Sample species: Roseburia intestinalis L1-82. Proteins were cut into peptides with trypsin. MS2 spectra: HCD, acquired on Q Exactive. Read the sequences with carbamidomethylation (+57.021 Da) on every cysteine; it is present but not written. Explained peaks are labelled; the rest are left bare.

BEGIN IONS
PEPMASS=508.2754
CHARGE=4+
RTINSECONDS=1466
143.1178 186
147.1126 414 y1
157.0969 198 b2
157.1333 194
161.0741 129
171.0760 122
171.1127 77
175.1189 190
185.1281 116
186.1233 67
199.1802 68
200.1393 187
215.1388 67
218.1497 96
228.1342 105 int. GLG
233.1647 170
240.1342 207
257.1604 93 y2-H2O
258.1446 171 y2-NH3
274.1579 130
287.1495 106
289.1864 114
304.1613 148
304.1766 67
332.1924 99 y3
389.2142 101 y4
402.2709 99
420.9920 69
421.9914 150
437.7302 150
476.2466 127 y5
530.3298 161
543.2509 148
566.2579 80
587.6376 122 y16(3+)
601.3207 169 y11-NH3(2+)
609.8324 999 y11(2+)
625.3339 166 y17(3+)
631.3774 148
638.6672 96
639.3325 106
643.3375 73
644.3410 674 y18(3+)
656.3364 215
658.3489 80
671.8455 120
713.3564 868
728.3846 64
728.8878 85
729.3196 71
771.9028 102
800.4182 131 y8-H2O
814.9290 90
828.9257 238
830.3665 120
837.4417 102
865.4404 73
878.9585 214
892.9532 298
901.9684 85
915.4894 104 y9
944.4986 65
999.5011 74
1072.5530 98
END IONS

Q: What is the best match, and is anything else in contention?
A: VGLGDRVDFRPTQLSGGQK (99%)

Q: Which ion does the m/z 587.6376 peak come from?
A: The ion y16(3+) accounts for m/z 587.6376: the last 16 residues (GDRVDFRPTQLSGGQK), charge 3+.

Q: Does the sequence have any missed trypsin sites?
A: Missed after R6; count 1.